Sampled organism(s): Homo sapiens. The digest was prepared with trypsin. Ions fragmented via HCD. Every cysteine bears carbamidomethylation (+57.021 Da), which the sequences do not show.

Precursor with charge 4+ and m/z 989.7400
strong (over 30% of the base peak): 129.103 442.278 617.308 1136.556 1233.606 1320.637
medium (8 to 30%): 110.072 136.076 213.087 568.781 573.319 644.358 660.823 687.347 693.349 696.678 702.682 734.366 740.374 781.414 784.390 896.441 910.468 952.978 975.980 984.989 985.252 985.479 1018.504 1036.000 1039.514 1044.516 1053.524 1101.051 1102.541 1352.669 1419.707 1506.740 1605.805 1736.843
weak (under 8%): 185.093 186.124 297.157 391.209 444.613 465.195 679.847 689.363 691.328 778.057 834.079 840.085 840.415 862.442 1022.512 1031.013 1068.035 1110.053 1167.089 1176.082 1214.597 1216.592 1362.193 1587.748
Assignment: EGKPINLSHREDLAYMNHIMVSVSPPEEHAMPIGR picked at isotope +1 (confidence 0.60); or EGKPINLSHREDLAYMN(+0.98)HIMVSVSPPEEHAMPIGR (confidence 0.25)
Species: Homo sapiens
Measured neutral mass: 3954.931 Da (M+1 peak)
Annotated peaks (best match):
442.278 y4
573.319 y5
644.358 y6
781.414 y7
391.209 y7²⁺
910.468 y8
1039.514 y9
1136.556 y10
568.781 y10²⁺
1233.606 y11
617.308 y11²⁺
1320.637 y12
660.823 y12²⁺
1419.707 y13
1506.740 y14
1605.805 y15
1736.843 y16
862.442 b15²⁺
984.989 b17²⁺
1053.524 b18²⁺
702.682 b18³⁺
1110.053 b19²⁺
740.374 b19³⁺
1216.592 y11-NH3
985.479 y18-NH3²⁺
297.157 b3-H2O
679.847 b12-H2O²⁺
975.980 b17-H2O²⁺
1044.516 b18-H2O²⁺
1101.051 b19-H2O²⁺
1352.669 b24-H2O²⁺
185.093 internal-SP
186.124 internal-GK
110.072 imm(H)
136.076 imm(Y)